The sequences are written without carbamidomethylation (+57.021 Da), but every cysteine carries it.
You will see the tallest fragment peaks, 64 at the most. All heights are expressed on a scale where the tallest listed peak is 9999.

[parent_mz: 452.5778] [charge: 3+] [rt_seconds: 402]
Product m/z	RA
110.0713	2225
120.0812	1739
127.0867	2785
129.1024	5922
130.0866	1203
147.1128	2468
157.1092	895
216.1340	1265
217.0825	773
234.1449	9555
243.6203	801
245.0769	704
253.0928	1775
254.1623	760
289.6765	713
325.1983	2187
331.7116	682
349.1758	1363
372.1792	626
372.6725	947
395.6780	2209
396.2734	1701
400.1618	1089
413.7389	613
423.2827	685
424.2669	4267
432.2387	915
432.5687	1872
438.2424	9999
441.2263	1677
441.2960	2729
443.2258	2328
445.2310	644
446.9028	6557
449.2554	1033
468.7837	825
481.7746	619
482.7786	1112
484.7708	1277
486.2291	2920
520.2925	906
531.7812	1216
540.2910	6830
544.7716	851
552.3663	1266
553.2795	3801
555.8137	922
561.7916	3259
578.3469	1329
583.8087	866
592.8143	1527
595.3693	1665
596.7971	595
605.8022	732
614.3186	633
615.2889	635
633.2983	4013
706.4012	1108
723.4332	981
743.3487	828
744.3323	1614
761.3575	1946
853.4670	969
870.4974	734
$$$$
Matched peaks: y1 +K (147.1128); y2 +S (234.1449); y3 +D (349.1758); y4 +H (486.2291); y4^2 (243.6203); y5 +F (633.2983); y6 +Q (761.3575); b2 +RP (254.1623); b3 +A (325.1983); b4 +V (424.2669); b5 +K[Carbamyl] (595.3693); b6 +Q (723.4332); b7 +F (870.4974); b9^2 +HD (561.7916); y1-H2O (129.1024); y1-NH3 (130.0866); y2-H2O (216.1340); y5-H2O (615.2889); y6-H2O (743.3487); y6-NH3 (744.3323); y6-H2O^2 (372.1792); y6-NH3^2 (372.6725); b5-NH3 (578.3469); b5-NH3^2 (289.6765); b6-NH3 (706.4012); b7-NH3 (853.4670); b9-NH3^2 (553.2795); b10-NH3^2 (596.7971); a4 (396.2734); p-NH3^3 (446.9028); int. HD (253.0928); int. FHD (400.1618); H immonium (110.0713); F immonium (120.0812)
ID: RPAVK[Carbamyl]QFHDSK, probable
Mods: carbamylation on K5; Elemental formula: C59H94N20O17; Mass error: +0.7 ppm; Explained intensity: 59%; Bond coverage: 9 of 10; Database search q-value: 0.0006; Protein: Large ribosomal subunit protein eL20 (RPL18A, Q02543); Protein positions: 139-149; Neutral mass: 1354.712 Da; Residues the ladder does not order: R1-P2

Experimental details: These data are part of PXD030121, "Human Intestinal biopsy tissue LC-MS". The origin of the sample is Homo sapiens. Biopsy ground in liquid nitrogen, TCA/acetone precipitation, urea solubilisation, reduction/alkylation, trypsin digestion; EASY-nLC 1200 nanoflow LC, Orbitrap Exploris 480, label-free. The sample: material: colon biopsy tissue; clinical group: severe ulcerative colitis; treatment: none (no infliximab history). The protein sample was treated with trypsin for digestion. The instrument in this experiment was Orbitrap Exploris 480; ions were fragmented by HCD.